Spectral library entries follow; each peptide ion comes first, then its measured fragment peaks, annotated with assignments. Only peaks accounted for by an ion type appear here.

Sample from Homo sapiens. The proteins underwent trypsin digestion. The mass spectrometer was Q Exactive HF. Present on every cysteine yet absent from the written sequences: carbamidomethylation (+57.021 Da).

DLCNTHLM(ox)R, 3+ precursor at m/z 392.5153
m/z: 110.072 y: 17 label: imm(H)
m/z: 133.043 y: 24 label: imm(C(cam))
m/z: 158.093 y: 6 label: y1-NH3
m/z: 175.119 y: 25 label: y1
m/z: 201.124 y: 100 label: a2
m/z: 229.120 y: 5 label: b2
m/z: 254.653 y: 6 label: y4-CH4SO++
m/z: 286.653 y: 7 label: y4++
m/z: 305.179 y: 4 label: y5-CH4SO++
m/z: 322.154 y: 5 label: y2
m/z: 337.178 y: 5 label: y5++
m/z: 371.241 y: 16 label: y3-CH4SO
m/z: 435.240 y: 8 label: y3
m/z: 442.216 y: 14 label: y7-CH4SO++
m/z: 465.702 y: 7 label: y7-NH3++
m/z: 474.212 y: 10 label: y7++
m/z: 508.301 y: 14 label: y4-CH4SO
m/z: 572.297 y: 8 label: y4
m/z: 609.351 y: 13 label: y5-CH4SO
m/z: 673.349 y: 6 label: y5
m/z: 723.395 y: 5 label: y6-CH4SO
Est. probability: 99%